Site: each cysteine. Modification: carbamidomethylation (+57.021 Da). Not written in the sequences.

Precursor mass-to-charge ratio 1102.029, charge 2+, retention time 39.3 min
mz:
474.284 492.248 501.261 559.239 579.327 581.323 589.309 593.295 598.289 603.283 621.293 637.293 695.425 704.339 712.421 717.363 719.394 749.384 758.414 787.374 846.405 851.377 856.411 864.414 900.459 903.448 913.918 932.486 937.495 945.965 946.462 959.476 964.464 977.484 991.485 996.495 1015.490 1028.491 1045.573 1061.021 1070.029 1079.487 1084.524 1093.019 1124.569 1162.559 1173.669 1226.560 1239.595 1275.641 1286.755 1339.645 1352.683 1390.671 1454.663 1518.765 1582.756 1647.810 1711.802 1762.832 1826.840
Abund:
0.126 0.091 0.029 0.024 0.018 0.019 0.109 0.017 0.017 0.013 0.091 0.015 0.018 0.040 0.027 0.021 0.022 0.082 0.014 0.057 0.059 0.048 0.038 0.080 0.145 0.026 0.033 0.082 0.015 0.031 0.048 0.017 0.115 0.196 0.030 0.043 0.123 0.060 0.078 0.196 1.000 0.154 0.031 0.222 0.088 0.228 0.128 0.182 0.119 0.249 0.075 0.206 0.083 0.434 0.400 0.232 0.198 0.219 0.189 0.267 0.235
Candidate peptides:
* FTKDEKDLFDIM[+15.9949]DDWLR - near certain, 99%
Elemental formula: C99H147N23O32S; Theoretical neutral mass: 2202.0303 Da; Backbone bonds with an ion: 13 of 16; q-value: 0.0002; Protein match: Photosystem II D2 protein (psbD, P56761); Position in protein: 8-24; Organism: Arabidopsis thaliana; Precursor neutral mass: 2202.043 Da
Peak identities:
| m/z | ion |
|---|---|
| 474.28 | y_3 |
| 492.25 | b_4 |
| 589.31 | y_4 |
| 593.30 | a_5 |
| 603.28 | b_5-18 |
| 621.29 | b_5 |
| 704.34 | y_5 |
| 749.38 | b_6 |
| 787.37 | y_6-64 |
| 846.41 | b_7-18 |
| 851.38 | y_6 |
| 856.41 | y_13^2 |
| 864.41 | b_7 |
| 900.46 | y_7-64 |
| 913.92 | y_14^2 |
| 946.46 | y_7-18 |
| 959.48 | b_8-18 |
| 964.46 | y_7 |
| 977.48 | b_8 |
| 996.50 | y_16-64^2 |
| 1015.49 | y_8-64 |
| 1028.49 | y_16^2 |
| 1070.03 | parent-64^2 |
| 1079.49 | y_8 |
| 1093.02 | parent-18^2 |
| 1124.57 | b_9 |
| 1162.56 | y_9-64 |
| 1226.56 | y_9 |
| 1239.60 | b_10 |
| 1275.64 | y_10-64 |
| 1339.65 | y_10 |
| 1352.68 | b_11 |
| 1390.67 | y_11-64 |
| 1454.66 | y_11 |
| 1518.77 | y_12-64 |
| 1582.76 | y_12 |
| 1647.81 | y_13-64 |
| 1711.80 | y_13 |
| 1762.83 | y_14-64 |
| 1826.84 | y_14 |

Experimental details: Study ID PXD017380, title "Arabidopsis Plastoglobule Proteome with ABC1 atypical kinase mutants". Sample origin: Arabidopsis thaliana. Recorded for this sample: strain: Col-0; time: 2.5 weeks growth; medium: soil, 16 hour photoperiod. Digested with trypsin. Acquired on Q Exactive.